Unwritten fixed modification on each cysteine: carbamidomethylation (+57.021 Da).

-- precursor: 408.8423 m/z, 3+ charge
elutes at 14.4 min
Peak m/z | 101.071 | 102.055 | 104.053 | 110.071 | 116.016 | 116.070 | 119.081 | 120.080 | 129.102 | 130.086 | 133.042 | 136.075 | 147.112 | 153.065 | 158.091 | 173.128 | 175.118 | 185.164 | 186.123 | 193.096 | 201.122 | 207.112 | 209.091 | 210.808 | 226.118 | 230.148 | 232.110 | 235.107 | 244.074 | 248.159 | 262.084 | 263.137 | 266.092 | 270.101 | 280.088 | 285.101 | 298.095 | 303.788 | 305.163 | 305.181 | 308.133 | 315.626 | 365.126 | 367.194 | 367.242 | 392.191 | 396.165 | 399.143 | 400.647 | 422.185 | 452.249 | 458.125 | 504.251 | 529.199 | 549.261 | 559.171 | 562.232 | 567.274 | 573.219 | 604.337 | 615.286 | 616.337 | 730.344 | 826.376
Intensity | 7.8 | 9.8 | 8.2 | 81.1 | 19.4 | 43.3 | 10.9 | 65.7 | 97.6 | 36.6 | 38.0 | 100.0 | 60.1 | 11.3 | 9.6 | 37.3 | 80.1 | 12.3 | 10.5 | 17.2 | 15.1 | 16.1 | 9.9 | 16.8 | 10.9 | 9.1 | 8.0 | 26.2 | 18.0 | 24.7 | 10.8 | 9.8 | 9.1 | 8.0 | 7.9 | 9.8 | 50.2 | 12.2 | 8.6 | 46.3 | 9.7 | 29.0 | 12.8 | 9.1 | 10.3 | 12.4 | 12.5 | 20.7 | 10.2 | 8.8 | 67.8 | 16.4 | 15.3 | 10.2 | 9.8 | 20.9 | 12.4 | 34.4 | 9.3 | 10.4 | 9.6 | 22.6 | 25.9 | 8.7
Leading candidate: TCHCVN(+0.98)FGTK, 99%
PTMs: deamidation on N6 | Molecular formula: C50H77N15O17S2 | Error: -1.0 ppm | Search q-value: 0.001 | Protein: Cysteine and glycine-rich protein 1-like (LOC116306377, A0A6P8IYN5) | Observed mass: 1223.505 Da | Residues the ladder does not order: none
Peak labels:
y1 147.112
y2 248.159
y3 305.181
y4 452.249
y5 567.274
y7 826.376
y9^2 562.232
b2 262.084
b3 399.143
b4 559.171
b4^2 280.088
y1-H2O 129.102
y1-NH3 130.086
y2-H2O 230.148
y2-NH3^2 116.070
y5-H2O 549.261
b2-H2O 244.074
int(CHC) 458.125
imm H 110.071
imm F 120.080
imm C(cam) 133.042

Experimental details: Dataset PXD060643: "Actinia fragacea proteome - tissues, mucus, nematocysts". The sample was prepared from Actinia fragacea. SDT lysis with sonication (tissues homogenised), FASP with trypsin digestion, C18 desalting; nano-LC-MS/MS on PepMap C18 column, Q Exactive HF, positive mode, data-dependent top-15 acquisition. Experimental condition: extract: SDT buffer protein extract, trypsin digest. Digestion was done with trypsin. Instrument = Q Exactive HF; fragmentation = HCD.